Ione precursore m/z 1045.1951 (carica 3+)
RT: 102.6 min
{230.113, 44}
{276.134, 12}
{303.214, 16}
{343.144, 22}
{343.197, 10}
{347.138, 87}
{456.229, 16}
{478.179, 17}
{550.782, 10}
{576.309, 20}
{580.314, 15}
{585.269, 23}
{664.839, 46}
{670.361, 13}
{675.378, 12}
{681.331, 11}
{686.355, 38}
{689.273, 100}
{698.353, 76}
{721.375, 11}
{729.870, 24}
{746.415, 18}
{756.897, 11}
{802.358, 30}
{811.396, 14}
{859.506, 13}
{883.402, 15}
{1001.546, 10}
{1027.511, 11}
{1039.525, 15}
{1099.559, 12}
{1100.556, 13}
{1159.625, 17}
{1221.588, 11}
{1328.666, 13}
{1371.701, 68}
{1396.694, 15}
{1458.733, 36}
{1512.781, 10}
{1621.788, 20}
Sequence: TQISGEKQEVIDLAYSPDGGWLAVASDRK
Confidence in the match: 0.99
Modifications: none
Chemical formula: C137H217N37O47
Calculated monoisotopic mass: 3132.5728 Da
Explained intensity: 52%
From protein: Actin-interacting protein 1 (NEMVEDRAFT_v1g164461, A7RZB4)
Protein positions: 483-511
Taxon: Nematostella vectensis
Order not shown by the fragments: T1-Q2, S4-V10, I11-D12, P17-D18, G19-W21, A25-D27, R28-K29
Annotated peaks: 230.11 b2, 303.21 y2, 343.20 b3, 550.78 b10^2, 576.31 y5, 580.31 y11^2, 664.84 b12^2, 675.38 y6, 686.36 y13^2, 721.38 b13^2, 729.87 y14^2, 746.42 y7, 756.90 b14^2, 811.40 y15^2, 859.51 y8, 1039.53 prec-NH3^3, 1100.56 b10, 1159.63 y11, 1221.59 b23-NH3^2, 1328.67 b12, 1371.70 y13, 1458.73 y14, 1512.78 b14, 1621.79 y15

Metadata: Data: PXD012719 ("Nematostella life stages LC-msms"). Material from Nematostella vectensis was analysed. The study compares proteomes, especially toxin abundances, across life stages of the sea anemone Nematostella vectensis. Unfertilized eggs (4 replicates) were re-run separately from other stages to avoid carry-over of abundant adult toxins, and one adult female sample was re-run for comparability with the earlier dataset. The peptides come from proteins digested with trypsin. How were the spectra acquired? On Q Exactive, using HCD.